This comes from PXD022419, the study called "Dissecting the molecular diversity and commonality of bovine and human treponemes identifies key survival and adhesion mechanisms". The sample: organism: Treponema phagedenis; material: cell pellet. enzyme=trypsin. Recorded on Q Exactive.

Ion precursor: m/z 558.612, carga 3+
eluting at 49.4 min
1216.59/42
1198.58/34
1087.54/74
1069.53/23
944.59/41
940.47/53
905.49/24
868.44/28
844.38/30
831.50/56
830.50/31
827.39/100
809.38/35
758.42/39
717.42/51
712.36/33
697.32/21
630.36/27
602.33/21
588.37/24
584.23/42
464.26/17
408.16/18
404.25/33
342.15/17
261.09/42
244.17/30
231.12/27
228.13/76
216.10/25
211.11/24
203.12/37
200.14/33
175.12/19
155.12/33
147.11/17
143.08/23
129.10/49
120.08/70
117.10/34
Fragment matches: 120.08 is Imm-F, 129.10 is y(1)-H2O, 147.11 is y(1), 200.14 is a(2), 203.12 is internal-VM-CO, 211.11 is b(2)-NH3, 228.13 is b(2), 231.12 is internal-VM, 244.17 is y(2), 261.09 is internal-ME, 408.16 is internal-MEF, 464.26 is y(4)-H2O, 712.36 is y(6), 809.38 is y(7)-H2O, 827.39 is y(7), 940.47 is y(8), 1069.53 is y(9)-H2O, 1087.54 is y(9), 1198.58 is y(10)-H2O, 1216.59 is y(10)
Likeliest peptide: VQVMEFIDTEHTPK (confident)
Theoretical neutral mass: 1672.8131 Da; Measured neutral mass: 1672.814 Da; Order not shown by the fragments: V1-Q2, V3-M4, T9-T12
Apparently also in the isolation window: AALTNEQIIEAIKEK [z=3] - 143.08 is b(2), 404.25 is y(3), 588.37 is y(5), 717.42 is y(6), 830.50 is y(7)